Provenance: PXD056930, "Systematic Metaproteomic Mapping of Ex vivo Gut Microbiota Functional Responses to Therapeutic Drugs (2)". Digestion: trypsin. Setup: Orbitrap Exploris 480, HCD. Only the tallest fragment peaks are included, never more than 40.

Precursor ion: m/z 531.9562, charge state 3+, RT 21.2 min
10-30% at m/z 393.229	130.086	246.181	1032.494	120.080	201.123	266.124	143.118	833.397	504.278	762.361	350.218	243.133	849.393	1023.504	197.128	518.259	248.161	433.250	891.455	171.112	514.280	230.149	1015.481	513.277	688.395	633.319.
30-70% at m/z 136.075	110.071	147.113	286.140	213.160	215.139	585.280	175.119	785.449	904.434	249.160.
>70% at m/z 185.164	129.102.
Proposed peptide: IVLVHQAAEEAGTGAK (confidence 99%)
Modified residues: none | Elemental formula: C69H116N20O23 | Theoretical neutral mass: 1592.8522 Da | Share of listed intensity explained: 53% | Bonds covered: 9 of 15 | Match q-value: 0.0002 | Residues whose order the peaks leave open: I1-V2, L3-V4, A11-A15
What each peak is: 147.113 = y1, 504.278 = y6, 633.319 = y7, 762.361 = y8, 833.397 = y9, 904.434 = y10, 1032.494 = y11, 585.280 = y12^2, 213.160 = b2, 129.102 = y1-18, 130.086 = y1-17, 201.123 = y2-17, 185.164 = a2, 266.124 = internal HQ, 350.218 = internal LVH, 110.071 = H immonium